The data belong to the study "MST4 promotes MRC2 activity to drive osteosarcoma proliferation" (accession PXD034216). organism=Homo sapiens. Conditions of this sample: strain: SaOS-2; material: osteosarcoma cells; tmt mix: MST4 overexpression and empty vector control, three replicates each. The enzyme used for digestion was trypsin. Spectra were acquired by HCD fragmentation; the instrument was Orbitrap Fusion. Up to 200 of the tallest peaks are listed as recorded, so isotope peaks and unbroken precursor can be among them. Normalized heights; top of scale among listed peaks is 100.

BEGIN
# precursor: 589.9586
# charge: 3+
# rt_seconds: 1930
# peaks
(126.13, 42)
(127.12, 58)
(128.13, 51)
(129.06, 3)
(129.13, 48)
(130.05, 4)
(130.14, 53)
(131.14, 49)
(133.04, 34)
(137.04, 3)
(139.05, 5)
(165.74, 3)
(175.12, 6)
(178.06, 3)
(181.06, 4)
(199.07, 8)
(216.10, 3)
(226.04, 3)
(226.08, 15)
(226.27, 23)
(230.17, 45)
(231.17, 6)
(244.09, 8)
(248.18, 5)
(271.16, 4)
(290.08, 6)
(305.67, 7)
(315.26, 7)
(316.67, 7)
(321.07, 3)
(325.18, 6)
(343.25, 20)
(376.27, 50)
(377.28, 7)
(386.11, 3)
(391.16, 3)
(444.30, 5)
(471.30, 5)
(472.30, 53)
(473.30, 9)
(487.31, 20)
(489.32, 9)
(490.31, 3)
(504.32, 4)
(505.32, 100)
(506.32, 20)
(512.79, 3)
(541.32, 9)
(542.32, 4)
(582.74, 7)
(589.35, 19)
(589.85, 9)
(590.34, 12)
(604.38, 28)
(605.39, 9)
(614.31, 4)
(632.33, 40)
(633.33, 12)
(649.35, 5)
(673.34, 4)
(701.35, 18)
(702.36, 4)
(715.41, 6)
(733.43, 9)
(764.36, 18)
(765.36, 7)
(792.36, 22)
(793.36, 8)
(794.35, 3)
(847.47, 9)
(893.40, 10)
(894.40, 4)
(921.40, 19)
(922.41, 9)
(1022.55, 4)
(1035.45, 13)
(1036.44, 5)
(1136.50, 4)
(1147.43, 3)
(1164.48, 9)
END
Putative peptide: [TMT6plex]-LEC[Carbamidomethyl]C[Carbamidomethyl]ENEVEK[TMT6plex] (confidence 99%)
Formula: C67[13C]8H124N16[15N]2O26S2
Bond coverage: 9 of 9
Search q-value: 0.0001
Protein match: NEDD8 ultimate buster 1 (NUB1, Q9Y5A7)
Position in protein: 49-58
Taxon: Homo sapiens
Residues whose order the peaks leave open: none
Ions assigned:
376.27	y1 +K[TMT6plex]
505.32	y2 +E
733.43	y4 +EV
847.47	y5 +N
343.25	b1 +[TMT6plex]-L
472.30	b2 +E
632.33	b3 +C[Carbamidomethyl]
792.36	b4 +C[Carbamidomethyl]
921.40	b5 +E
1035.45	b6 +N
1164.48	b7 +E
487.31	y2-H2O
715.41	y4-H2O
614.31	b3-H2O
315.26	a1
444.30	a2
764.36	a4
893.40	a5
216.10	EN-CO internal
226.08	EN-H2O internal
244.09	EN internal
290.08	EC[Carbamidomethyl] internal
321.07	C[Carbamidomethyl]C[Carbamidomethyl] internal
133.04	Imm-C(cam)
230.17	intact tag
126.13	reporter
127.12	reporter
128.13	reporter
129.13	reporter
130.14	reporter
131.14	reporter
231.17	intact tag isotope
377.28	y1 isotope
473.30	b2 isotope
506.32	y2 isotope
633.33	b3 isotope
765.36	a4 isotope
793.36	b4 isotope
894.40	a5 isotope
922.41	b5 isotope
1036.44	b6 isotope